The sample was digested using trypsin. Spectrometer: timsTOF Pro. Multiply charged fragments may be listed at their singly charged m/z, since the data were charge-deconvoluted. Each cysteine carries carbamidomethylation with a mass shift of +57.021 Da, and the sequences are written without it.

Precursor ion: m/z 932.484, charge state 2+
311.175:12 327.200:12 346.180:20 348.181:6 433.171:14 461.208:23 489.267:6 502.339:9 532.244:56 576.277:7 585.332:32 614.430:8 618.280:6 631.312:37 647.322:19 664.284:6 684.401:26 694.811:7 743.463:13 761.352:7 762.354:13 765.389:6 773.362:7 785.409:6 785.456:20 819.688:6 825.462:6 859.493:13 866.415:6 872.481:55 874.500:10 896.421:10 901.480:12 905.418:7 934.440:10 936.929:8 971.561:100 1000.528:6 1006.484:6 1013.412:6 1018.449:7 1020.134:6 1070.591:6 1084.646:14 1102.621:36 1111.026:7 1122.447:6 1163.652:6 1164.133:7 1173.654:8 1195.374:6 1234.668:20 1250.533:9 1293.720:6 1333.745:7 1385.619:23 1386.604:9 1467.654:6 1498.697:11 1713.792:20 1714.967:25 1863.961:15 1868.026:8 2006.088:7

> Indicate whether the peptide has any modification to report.
Yes. Mods: oxidation on M1.

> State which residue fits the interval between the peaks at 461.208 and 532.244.
Measured gap 71.036 versus residue mass 71.037: a match to alanine (A).

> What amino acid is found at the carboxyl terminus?
That is lysine (K).

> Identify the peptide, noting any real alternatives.
1. M[Oxidation]VVDAVMMLDELLQLK [99%]

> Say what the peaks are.
614.430 [y5], 743.463 [y6], 1102.621 [y9], 346.180 [b3], 461.208 [b4], 532.244 [b5], 631.312 [b6], 762.354 [b7], 1006.484 [b9], 1863.961 [p]

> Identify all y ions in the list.
y5, y6 and y9.

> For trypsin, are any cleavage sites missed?
No missed sites.